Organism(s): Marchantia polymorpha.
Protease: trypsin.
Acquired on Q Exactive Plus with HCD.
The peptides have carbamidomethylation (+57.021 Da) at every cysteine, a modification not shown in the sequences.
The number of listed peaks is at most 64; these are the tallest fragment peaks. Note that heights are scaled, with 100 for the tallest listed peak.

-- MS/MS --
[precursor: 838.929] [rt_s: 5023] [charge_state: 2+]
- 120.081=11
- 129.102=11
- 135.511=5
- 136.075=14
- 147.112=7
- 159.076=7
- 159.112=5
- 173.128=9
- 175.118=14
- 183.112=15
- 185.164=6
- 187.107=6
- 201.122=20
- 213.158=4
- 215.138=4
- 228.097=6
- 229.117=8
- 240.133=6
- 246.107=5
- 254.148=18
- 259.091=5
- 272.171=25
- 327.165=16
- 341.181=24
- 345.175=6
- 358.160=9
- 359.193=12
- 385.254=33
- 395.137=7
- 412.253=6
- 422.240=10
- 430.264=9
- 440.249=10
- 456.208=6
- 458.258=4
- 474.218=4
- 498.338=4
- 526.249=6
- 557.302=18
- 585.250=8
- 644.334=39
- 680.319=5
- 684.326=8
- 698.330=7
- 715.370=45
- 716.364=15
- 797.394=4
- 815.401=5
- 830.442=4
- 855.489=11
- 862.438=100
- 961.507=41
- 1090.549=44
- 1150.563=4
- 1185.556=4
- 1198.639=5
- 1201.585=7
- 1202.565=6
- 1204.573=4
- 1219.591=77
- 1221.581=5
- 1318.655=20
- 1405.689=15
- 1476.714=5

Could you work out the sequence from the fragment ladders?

Precursor at m/z 838.929 and 2+, hence neutral mass 1675.843 Da.

Take water plus a proton (19.018) as the start and read the y series from the C-terminus:
y1 175.118: +156.100 = R
y2 272.171: +97.053 = P
y3 385.254: +113.083 = L/I
y5 557.302: +172.048 = a gap, perhaps D + G
y6 644.334: +87.032 = S
y7 715.370: +71.036 = A
y8 862.438: +147.068 = F
y9 961.507: +99.069 = V
y10 1090.549: +129.042 = E
y11 1219.591: +129.042 = E
y12 1318.655: +99.064 = V
y14 1476.714: +158.059 = a gap, perhaps A + S, or G + T
Taking the last y ion from MH+ leaves 200.14 = an unresolved gap

The b series goes from the N-terminus, and its starting value is a proton (1.007):
b2 201.122: +200.115 = a gap, perhaps L/I + S, or T + V
b4 359.193: +158.071 = a gap, perhaps A + S, or G + T
b5 458.258: +99.065 = V
b? 1405.689: +947.431 = an unresolved gap
The last b ion falls 253.15 short of MH+ minus water, which corresponds to a gap, perhaps P + R

What the steps support is [200.115][158.071]VEEVFAS[172.048]LPR; they leave the rest open. Mass does not tell L from I, so L stands for either.

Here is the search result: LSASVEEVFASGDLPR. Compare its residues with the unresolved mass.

Gap 200.115 -> LS (200.116)
Gap 158.071 -> AS (158.069)
Gap 172.048 -> GD (172.048)
Peptide mass: 1675.842 Da (calculated).

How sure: near certain
Fragment ions:
F immonium 120.081
int(SA) 159.076
int(SV-28) 159.112
a2 173.128
y1 175.118
b2-18 183.112
int(SV) 187.107
b2 201.122
int(SAS-18) 228.097
int(VE) 229.117
int(SAS) 246.107
b3-18 254.148
int(EE) 259.091
y2 272.171
b4-18 341.181
int(SASV) 345.175
int(VEE) 358.160
b4 359.193
y3 385.254
a5 430.264
b5-18 440.249
b5 458.258
y5 557.302
y6 644.334
b7-18 698.330
y7 715.370
b8-18 797.394
y8 862.438
y9 961.507
y10 1090.549
y11-18 1201.585
y11-17 1202.565
y11 1219.591
y12 1318.655
b14 1405.689
y14 1476.714